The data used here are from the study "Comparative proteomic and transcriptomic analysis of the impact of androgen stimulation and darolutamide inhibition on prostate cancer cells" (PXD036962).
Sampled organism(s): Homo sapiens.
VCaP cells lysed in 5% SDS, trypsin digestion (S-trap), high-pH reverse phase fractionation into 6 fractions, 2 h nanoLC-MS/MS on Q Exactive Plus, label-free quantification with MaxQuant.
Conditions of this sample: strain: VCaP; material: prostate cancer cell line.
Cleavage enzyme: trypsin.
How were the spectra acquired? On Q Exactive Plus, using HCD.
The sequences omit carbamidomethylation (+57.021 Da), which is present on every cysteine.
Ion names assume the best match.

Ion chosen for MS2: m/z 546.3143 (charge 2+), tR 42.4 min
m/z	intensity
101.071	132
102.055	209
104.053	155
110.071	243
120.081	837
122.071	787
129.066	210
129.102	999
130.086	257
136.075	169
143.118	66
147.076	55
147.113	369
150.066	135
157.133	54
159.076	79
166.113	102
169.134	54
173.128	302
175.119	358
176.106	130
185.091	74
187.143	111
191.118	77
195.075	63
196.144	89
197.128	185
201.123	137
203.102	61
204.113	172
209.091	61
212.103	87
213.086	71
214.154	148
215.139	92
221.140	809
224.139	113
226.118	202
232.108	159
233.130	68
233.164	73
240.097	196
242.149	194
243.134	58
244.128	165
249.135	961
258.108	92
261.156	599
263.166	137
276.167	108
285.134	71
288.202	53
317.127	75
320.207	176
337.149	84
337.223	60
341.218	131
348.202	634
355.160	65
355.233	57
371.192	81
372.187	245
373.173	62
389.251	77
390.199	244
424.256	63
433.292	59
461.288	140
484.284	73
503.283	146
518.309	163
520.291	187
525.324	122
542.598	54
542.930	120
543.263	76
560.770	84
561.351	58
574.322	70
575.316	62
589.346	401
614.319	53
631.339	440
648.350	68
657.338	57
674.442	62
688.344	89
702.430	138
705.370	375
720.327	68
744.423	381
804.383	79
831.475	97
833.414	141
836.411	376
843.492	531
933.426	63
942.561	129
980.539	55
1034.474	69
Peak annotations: 101.071: imm Q; 102.055: imm E; 110.071: imm H; 129.102: y1-18; 130.086: y1-17; 147.113: y1; 244.128: y2-17; 261.156: y2; 320.207: a3; 348.202: b3; 355.233: internal LQI; 371.192: internal QIE; 372.187: y3-18; 373.173: y3-17; 390.199: y3; 433.292: a4; 461.288: b4; 503.283: y4; 561.351: a5; 589.346: b5; 614.319: y5-17; 631.339: y5; 702.430: b6; 744.423: y6; 831.475: b7
Potential peptides: {"IHPLQIENK": "probable", "IPHLQIENK": "unlikely"}
These differ by one swap of neighbours.
Monoisotopic mass: 1090.6135 Da; Error: +0.5 ppm; Cleavages seen: 6 of 8; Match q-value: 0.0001; Taxon: Homo sapiens; Observed mass: 1090.614 Da; Residues whose order the peaks leave open: I1-P3